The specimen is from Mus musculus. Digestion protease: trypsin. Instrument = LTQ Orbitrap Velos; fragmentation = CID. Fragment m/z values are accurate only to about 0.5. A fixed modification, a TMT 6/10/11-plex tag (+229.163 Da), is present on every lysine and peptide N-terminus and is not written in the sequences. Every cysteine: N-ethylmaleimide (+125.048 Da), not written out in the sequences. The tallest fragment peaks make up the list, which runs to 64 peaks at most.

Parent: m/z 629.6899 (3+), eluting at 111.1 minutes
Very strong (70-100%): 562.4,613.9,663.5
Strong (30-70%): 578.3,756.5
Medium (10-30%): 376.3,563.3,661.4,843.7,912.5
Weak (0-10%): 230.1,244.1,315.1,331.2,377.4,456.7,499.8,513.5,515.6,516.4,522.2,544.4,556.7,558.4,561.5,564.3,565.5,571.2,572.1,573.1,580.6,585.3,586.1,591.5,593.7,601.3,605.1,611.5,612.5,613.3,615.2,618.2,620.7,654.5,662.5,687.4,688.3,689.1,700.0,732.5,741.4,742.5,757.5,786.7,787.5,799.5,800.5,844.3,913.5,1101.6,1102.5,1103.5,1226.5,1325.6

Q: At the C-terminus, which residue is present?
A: Residue: lysine (K).

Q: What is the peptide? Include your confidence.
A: ICEVINEAVWK
Assignment confidence: 0.99
Other possibilities: none close

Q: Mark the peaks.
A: 331.2 y3^2 | 376.3 y1 | 377.4 y1 isotope | 456.7 b5^2 | 513.5 b6^2 | 544.4 y2-H2O | 562.4 y2 | 563.3 y2 isotope | 571.2 b2 | 578.3 b7^2 | 585.3 y8-H2O^2 | 613.9 b8^2 | 661.4 y3 | 662.5 y3 isotope | 663.5 b9^2 | 732.5 y4 | 756.5 b10^2 | 799.5 b4 | 800.5 b4 isotope | 912.5 b5 | 913.5 b5 isotope | 1226.5 b8 | 1325.6 b9

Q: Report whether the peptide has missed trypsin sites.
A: Missed sites: 0.